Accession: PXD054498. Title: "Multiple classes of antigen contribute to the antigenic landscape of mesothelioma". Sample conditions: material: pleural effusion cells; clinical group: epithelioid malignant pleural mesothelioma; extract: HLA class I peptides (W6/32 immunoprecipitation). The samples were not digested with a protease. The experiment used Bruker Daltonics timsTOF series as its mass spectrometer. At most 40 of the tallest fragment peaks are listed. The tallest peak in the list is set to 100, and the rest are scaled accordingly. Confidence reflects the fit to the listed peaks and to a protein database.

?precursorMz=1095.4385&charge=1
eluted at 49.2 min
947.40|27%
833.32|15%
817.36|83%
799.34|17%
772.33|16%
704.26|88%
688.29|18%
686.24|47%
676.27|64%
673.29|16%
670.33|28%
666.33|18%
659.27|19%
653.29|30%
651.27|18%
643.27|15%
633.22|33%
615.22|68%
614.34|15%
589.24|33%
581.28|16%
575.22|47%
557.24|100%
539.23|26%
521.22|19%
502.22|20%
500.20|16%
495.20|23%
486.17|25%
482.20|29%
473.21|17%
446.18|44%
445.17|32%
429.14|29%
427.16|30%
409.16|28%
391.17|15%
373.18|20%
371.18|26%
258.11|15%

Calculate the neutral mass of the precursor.
By the relation M = (m/z − 1.00728) × 1, M is 1094.431 Da.

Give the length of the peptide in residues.
Peptide length = 9 residues.

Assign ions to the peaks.
651.27 y6, 445.17 b3 +EEW, 633.22 b5 +MG, 704.26 b6 +A, 817.36 b7 +L, 502.22 y5-H2O, 615.22 b5-H2O, 686.24 b6-H2O, 799.34 b7-H2O, 676.27 a6, 371.18 int(GALE), 373.18 int(MGAL), 446.18 int(WMGA)

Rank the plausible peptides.
EEWMGALEM, 99%